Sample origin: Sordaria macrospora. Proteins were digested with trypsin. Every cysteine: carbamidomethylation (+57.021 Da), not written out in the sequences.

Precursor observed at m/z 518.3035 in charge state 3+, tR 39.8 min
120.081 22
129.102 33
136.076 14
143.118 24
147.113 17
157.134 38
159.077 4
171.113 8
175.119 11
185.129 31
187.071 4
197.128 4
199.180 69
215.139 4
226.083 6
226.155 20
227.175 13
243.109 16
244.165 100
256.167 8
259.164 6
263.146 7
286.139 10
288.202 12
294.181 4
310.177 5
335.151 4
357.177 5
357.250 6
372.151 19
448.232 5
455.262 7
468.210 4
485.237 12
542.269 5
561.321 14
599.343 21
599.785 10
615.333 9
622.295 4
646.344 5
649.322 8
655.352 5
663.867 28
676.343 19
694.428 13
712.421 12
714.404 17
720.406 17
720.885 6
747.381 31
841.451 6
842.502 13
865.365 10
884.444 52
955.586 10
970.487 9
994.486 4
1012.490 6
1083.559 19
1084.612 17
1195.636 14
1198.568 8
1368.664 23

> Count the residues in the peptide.
Its length is 13 residues.

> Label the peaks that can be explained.
147.113 is y1 +K, 244.165 is y2 +P, 357.250 is y3 +I, 615.333 is y5 +EE, 714.404 is y6 +V, 842.502 is y7 +K, 955.586 is y8 +I, 663.867 is y11++ +NQE, 720.406 is y12++ +I, 227.175 is b2 +II, 129.102 is y1-H2O, 226.155 is y2-H2O, 655.352 is y11-NH3++, 199.180 is a2, 372.151 is NQE internal, 485.237 is INQE internal

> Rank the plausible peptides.
* IINQEIKVEEIPK: very strong, 99%

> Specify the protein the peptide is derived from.
Glycerol-3-phosphate dehydrogenase [NAD(+)] (SMACR_01427, A0A8S8ZVL7), residues 511 to 523.

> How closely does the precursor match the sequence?
The m/z should be 518.3030 in theory, so the error is +0.9 ppm.

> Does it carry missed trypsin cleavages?
No cut occurred after K7, so the count is 1.